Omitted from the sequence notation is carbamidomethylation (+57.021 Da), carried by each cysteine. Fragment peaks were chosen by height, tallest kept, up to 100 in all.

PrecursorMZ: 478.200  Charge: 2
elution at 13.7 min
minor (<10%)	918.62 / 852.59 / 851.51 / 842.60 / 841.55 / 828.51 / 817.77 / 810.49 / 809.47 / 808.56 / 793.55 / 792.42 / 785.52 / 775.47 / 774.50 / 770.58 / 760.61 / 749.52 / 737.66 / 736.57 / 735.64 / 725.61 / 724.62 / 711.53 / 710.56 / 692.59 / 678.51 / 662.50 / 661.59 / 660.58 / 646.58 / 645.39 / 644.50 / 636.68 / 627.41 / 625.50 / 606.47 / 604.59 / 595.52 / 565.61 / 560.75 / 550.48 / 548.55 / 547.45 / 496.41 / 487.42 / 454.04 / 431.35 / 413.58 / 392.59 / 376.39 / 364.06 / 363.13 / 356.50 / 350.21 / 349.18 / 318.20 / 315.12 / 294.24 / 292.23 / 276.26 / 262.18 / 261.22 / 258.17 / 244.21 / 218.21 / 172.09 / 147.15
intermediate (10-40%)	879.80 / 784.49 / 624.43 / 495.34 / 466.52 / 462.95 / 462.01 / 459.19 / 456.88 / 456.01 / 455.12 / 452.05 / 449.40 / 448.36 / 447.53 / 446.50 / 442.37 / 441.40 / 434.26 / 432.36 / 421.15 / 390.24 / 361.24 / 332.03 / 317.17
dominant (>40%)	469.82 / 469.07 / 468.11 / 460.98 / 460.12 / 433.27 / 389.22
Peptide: NGCESNFK [99%]
PTMs: only the fixed ones | Theoretical neutral mass: 954.3865 Da | Neutral mass: 954.385 Da | Stretches of unproven order: S5-N6
Assigned peaks:
mz,ion
147.15,y1
172.09,b2
276.26,y2-H2O
294.24,y2
315.12,b3-NH3
332.03,b3
421.15,y7++
460.98,b4
462.01,b4 M+1
469.07,parent-H2O++
495.34,y4
496.41,y4 M+1
624.43,y5
625.50,y5 M+1
784.49,y6
785.52,y6 M+1
809.47,b7
810.49,b7 M+1

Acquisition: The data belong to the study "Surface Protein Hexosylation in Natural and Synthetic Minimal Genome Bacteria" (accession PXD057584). Species in the dataset: Mycoplasmoides genitalium G37 and Mycoplasma mycoides subsp. capri str. GM12. Stationary-phase cells grown in SP4 with maltose, PBS-washed, osmotically lysed, membranes pelleted at 36,000 x g; Rapigest, reduction/alkylation, trypsin/Lys-C digest, C18 cleanup; nanoLC C18 on Orbitrap Velos Pro, top-18 CID DDA. Experimental condition: strain: JCVI-Syn3A; material: membrane-enriched cell fraction; genotype: synthetic minimal genome; medium: SP4 medium with 3 mg/mL maltose; time: stationary phase; extract: trypsin/Lys-C digest, C18 cleanup. Digest: trypsin. Instrument | LTQ Orbitrap Velos Pro. MS2 resolution: low (0.5 m/z tolerance).